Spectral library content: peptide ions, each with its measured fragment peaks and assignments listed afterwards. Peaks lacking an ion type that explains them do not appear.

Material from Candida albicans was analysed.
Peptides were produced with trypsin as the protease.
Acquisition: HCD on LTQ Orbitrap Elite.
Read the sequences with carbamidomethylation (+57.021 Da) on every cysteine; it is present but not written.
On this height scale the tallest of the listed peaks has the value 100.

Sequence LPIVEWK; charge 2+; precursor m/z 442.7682
102.0559 2 E immonium
129.1031 24 y1-H2O
130.0871 14 y1-NH3
147.1136 22 y1
159.0926 27 W immonium
183.1504 100 a2
185.1667 8 int(IV-CO)
201.1243 3 int(VE-CO)
211.1454 53 b2
213.1611 11 int(IV)
229.1195 8 int(VE)
288.1362 3 int(EW-CO)
298.1221 2 int(EW-H2O)
310.2144 14 int(PIV)
315.1833 4 y2-H2O
316.1311 4 int(EW)
316.1673 6 y2-NH3
333.1940 71 y2
342.2042 10 int(IVE)
386.2259 58 y6^2+
415.2008 4 int(VEW)
439.2581 23 int(PIVE)
462.2379 17 y3
528.2853 2 int(IVEW)
561.3068 59 y4
625.3371 5 int(PIVEW)
674.3911 39 y5
771.4462 24 y6
P(correct): 0.99

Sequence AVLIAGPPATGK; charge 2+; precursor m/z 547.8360
127.0874 9 int(GP-CO)
129.1032 39 y1-H2O
130.0873 17 y1-NH3
143.1188 68 a2
147.1137 30 y1
153.1032 11 b2-H2O
155.0825 9 int(GP)
171.1138 100 b2
185.1658 11 int(VL-CO)
199.1818 48 int(LI-CO)
204.1356 11 y2
213.1611 10 int(VL)
226.1203 10 int(AGP)
227.1768 19 int(LI)
242.1516 14 int(IAG)
270.1462 19 int(PAT)
284.1985 75 b3
305.1844 16 y3
355.2354 10 int(LIAG)
424.2228 23 int(PPATG)
473.2744 16 y5
552.3210 8 y6-H2O
570.3283 60 y6
609.3450 8 y7-H2O
627.3502 63 y7
698.3868 99 y8
811.4689 32 y9
924.5513 11 y10
P(correct): 0.99

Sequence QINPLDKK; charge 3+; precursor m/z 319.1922
101.0720 15 a1
129.1032 100 y1-H2O
129.5951 6 y2-NH3^2+
130.0872 31 y1-NH3
147.1137 45 y1
187.1088 10 y3-NH3^2+
214.1562 9 a2
224.1405 13 b2-H2O
225.1247 9 b2-NH3
242.1511 5 b2
257.1989 7 y2-H2O
275.2094 33 y2
300.6910 23 y5^2+
326.1729 15 int(PLD)
338.1843 59 b3-H2O
339.1700 11 b3-NH3
356.1959 10 b3
372.2251 6 y3-H2O
390.2368 30 y3
454.2692 6 int(PLDK)
503.3223 16 y4
600.3751 21 y5
P(correct): 0.99

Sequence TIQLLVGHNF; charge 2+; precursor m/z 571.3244
101.0720 37 Q immonium
110.0722 37 H immonium
120.0817 47 F immonium
167.0943 6 int(GH-CO)
187.1453 100 a2
195.0890 15 int(GH)
197.1296 8 b2-H2O
199.1813 5 int(LL-CO)
214.1561 9 int(IQ-CO)
215.1402 20 b2
227.1766 4 int(LL)
242.1512 13 int(IQ)
252.1109 5 int(HN)
262.1202 5 y2-H2O
263.1034 4 y2-NH3
280.1313 4 y2
294.1578 7 int(VGH)
309.1316 7 int(GHN)
343.2001 20 b3
355.2353 6 int(IQL)
407.2411 4 int(LVGH)
417.1896 11 y3
474.2116 16 y4
573.2776 10 y5
686.3658 10 y6
799.4506 6 y7
P(correct): 0.99